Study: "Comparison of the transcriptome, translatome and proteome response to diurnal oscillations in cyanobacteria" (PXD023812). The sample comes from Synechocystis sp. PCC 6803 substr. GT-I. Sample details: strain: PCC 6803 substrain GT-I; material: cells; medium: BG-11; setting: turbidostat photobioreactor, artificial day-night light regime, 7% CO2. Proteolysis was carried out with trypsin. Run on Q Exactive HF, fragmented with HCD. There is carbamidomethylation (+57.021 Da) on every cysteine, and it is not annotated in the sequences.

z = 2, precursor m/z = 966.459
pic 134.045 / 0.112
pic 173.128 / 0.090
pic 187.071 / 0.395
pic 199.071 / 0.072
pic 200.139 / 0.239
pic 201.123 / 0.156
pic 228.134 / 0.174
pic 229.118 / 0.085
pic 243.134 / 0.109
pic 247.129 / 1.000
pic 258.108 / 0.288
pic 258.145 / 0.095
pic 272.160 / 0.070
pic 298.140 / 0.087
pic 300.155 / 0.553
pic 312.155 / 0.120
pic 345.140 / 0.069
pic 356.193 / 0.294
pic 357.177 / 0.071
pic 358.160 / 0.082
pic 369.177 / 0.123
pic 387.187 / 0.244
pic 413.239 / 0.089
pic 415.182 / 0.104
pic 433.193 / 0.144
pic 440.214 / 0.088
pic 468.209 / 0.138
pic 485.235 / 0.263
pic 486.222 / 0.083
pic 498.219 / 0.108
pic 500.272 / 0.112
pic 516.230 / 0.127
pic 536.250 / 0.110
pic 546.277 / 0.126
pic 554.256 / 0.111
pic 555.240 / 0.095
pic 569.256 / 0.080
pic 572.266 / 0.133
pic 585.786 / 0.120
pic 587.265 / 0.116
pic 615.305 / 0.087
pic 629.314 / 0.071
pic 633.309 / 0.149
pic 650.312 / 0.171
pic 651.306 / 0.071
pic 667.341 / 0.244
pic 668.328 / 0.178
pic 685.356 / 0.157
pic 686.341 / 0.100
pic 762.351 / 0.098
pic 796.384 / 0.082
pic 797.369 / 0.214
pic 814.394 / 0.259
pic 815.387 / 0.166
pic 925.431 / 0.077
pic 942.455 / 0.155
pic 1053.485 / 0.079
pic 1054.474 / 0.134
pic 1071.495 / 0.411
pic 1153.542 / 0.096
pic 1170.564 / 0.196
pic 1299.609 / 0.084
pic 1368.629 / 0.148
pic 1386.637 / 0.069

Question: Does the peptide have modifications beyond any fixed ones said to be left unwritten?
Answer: Modifications to report: none.

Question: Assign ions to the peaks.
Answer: y1 134.045, int(SL-28) 173.128, int(GE) 187.071, a2 200.139, int(SL) 201.123, b2 228.134, y2-18 229.118, int(LE) 243.134, y2 247.129, int(QE) 258.108, int(SLG) 258.145, int(LGE) 300.155, int(QES) 345.140, b3 356.193, int(QEV) 357.177, y3-18 358.160, int(ESLG) 387.187, int(LGEL) 413.239, y4-18 415.182, y4 433.193, b4-17 468.209, b4 485.235, int(EQEV) 486.222, y5 546.277, b5-18 554.256, b5-17 555.240, b5 572.266, y6 633.309, b6-18 667.341, b6-17 668.328, b6 685.356, y7 762.351, b7-18 796.384, b7-17 797.369, b7 814.394, b8-17 925.431, b8 942.455, b9-18 1053.485, b9-17 1054.474, b9 1071.495, b10-17 1153.542, b10 1170.564, b11 1299.609, b12-18 1368.629, b12 1386.637

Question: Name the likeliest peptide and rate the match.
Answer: NLQESLEQEVESLGELD
Probability correct: 99%